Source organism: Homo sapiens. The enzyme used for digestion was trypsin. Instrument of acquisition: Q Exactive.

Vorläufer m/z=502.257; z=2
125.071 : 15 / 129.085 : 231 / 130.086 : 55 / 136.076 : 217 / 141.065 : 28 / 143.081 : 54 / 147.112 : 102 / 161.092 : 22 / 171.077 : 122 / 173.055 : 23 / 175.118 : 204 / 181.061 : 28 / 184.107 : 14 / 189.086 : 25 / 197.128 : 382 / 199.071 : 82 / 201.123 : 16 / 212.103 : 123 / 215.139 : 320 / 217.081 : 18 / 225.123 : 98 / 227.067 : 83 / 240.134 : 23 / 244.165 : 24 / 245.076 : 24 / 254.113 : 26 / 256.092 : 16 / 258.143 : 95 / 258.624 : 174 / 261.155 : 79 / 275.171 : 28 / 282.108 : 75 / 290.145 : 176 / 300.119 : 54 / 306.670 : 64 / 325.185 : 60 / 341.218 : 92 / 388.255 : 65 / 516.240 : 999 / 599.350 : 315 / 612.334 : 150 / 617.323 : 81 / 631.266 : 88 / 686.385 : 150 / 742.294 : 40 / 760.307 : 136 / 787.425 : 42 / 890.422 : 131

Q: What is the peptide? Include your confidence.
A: [Acetyl]-SSTSPNLQK [99%]

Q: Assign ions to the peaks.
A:
130.086 → y1-NH3
147.112 → y1
189.086 → a2
199.071 → b2-H2O
217.081 → b2
258.143 → y2-NH3
275.171 → y2
300.119 → b3-H2O
388.255 → y3
599.350 → y5
686.385 → y6
787.425 → y7

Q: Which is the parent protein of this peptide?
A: Vacuolar protein sorting-associated protein 4B (VPS4B, O75351), residues 2 to 10.

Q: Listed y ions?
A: y1, y2, y3, y5, y6 and y7.

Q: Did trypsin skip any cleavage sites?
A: No site was missed.